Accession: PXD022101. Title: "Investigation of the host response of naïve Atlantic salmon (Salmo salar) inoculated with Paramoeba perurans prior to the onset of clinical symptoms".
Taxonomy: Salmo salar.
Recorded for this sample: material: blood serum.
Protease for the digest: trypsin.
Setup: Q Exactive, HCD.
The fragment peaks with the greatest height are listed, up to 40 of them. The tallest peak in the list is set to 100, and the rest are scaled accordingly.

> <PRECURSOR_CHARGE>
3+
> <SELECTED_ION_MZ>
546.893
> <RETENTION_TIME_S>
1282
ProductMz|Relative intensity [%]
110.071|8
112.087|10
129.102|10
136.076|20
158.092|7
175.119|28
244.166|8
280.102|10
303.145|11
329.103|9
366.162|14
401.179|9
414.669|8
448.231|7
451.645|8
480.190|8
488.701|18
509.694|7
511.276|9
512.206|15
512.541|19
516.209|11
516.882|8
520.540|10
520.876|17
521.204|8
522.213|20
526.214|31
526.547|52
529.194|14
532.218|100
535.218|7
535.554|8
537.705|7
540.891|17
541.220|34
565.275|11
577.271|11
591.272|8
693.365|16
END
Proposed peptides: none found
Precursor neutral mass: 1637.657 Da